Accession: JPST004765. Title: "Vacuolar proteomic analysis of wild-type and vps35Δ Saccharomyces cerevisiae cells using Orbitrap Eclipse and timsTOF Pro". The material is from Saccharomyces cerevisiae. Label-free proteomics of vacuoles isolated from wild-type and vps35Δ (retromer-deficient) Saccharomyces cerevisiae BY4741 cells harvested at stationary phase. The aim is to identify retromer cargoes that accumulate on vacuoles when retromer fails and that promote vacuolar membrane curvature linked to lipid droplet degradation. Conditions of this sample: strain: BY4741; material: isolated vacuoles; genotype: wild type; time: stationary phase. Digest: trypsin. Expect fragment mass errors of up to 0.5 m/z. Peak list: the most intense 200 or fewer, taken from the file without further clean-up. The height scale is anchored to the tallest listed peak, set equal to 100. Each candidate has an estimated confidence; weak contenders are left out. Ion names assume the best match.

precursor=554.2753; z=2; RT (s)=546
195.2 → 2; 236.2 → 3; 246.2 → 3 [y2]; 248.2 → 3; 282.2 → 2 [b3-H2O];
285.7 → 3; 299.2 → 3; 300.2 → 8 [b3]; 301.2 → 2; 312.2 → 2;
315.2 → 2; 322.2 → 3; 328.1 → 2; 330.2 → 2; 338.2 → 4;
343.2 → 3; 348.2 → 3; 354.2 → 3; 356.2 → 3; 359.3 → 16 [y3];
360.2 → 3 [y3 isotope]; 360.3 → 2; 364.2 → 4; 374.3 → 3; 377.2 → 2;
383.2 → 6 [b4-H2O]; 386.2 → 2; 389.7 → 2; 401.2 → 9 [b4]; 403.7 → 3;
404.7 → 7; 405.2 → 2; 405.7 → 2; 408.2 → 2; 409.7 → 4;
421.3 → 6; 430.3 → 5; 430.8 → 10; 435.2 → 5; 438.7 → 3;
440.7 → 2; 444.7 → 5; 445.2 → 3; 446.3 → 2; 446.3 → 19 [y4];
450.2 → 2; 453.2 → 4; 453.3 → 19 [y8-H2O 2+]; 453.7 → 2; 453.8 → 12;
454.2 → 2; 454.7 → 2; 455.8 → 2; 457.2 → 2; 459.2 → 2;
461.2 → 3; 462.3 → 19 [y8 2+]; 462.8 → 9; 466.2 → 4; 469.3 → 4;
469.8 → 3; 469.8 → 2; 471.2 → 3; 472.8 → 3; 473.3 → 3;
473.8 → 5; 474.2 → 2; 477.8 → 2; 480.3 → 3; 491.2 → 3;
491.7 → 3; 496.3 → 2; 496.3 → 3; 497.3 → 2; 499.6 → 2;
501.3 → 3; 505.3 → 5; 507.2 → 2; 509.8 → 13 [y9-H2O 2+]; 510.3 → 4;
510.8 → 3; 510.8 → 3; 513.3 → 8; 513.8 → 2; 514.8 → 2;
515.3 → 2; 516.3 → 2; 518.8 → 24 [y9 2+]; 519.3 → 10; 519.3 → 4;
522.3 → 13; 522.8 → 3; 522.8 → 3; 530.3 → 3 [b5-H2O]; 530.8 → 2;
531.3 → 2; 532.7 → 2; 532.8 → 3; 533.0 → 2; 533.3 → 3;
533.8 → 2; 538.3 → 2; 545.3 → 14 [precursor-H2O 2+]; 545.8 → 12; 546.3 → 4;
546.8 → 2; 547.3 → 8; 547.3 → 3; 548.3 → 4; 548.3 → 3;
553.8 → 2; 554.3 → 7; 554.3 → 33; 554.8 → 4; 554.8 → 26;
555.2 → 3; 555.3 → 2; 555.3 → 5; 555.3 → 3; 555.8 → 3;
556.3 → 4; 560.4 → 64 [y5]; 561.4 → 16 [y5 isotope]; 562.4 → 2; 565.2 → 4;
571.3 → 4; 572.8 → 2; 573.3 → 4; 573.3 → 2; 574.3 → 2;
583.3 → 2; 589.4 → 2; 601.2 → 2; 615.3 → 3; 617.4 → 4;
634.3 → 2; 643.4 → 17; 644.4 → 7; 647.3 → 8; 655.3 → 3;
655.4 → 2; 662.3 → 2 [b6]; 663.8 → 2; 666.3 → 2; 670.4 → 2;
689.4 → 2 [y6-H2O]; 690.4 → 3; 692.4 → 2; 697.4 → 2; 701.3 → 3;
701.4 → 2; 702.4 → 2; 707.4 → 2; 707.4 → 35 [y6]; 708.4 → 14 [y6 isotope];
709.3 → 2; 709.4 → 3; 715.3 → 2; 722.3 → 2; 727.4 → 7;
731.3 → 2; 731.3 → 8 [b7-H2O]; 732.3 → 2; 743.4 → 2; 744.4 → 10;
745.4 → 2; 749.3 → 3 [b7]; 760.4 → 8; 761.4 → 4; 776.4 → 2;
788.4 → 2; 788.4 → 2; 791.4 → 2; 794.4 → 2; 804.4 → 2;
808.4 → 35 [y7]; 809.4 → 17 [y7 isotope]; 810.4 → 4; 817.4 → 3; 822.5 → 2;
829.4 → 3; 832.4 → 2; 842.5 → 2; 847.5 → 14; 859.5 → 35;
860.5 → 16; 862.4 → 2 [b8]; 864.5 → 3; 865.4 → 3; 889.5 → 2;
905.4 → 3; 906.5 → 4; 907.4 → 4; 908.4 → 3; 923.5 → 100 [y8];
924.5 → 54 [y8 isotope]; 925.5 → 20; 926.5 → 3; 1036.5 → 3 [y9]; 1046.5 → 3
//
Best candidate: AIDTM(ox)NSIAR 0.99
PTMs: oxidation on M5 | Elemental formula: C44H78N14O17S | Calculated mass: 1106.5390 Da | Error: -2.7 ppm | Explained intensity: 42% | Protein match: V-type proton ATPase subunit B (VMA2, P16140) | Protein's organism: Saccharomyces cerevisiae | Observed mass: 1106.536 Da | Specificity: one end was not made by the enzyme